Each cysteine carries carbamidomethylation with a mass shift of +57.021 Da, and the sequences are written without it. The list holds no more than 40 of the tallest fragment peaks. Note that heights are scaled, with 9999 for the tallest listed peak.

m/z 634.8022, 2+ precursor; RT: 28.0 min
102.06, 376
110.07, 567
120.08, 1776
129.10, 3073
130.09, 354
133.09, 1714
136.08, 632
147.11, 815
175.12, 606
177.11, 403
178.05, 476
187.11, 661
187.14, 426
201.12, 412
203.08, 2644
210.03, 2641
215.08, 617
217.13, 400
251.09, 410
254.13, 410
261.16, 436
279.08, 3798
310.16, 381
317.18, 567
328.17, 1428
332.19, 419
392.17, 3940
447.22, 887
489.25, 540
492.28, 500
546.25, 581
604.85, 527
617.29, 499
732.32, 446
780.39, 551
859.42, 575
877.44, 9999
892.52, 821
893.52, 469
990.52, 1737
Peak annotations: 120.08 is imm. F; 129.10 is y1-H2O; 130.09 is y1-NH3; 147.11 is y1; 187.11 is int(SV); 215.08 is b2-CH4SO; 251.09 is a2; 261.16 is y2; 279.08 is b2; 328.17 is b3-CH4SO; 332.19 is y3; 392.17 is b3; 447.22 is y4; 489.25 is int(MLPF); 546.25 is int(PFSVD); 617.29 is int(PFSVDA); 780.39 is y7; 859.42 is y8-H2O; 877.44 is y8; 990.52 is y9
Sequence: M(+15.99)MLPFSVDANK
Reliability: about even
Other possibilities: MM(+15.99)LPFSVDANK (less likely)
From protein: Hsp20/alpha crystallin superfamily protein (ACA1_209250, L8GZP5)
Location: 337-347
Organism: Acanthamoeba castellanii
Precursor neutral mass: 1267.590 Da

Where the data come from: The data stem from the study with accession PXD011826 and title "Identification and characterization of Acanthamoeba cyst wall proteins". This sample is of Acanthamoeba castellanii str. Neff origin. Proteomic identification of cyst wall proteins of Acanthamoeba castellanii from purified mature cyst walls. Biological replicates were digested in solution or in gel with trypsin or chymotrypsin and analysed by LC-MS/MS to identify lectin families. Cysts bead-beaten, cyst walls purified on Percoll gradient and membrane filtration, reduced, alkylated, trypsin or chymotrypsin digestion; C18 nanoUPLC, 2-40% ACN gradient 40 or 90 min, Q Exactive or Q Exactive HF, data-dependent. Experimental condition: strain: Neff; material: purified mature cyst walls. Proteolysis was carried out with trypsin.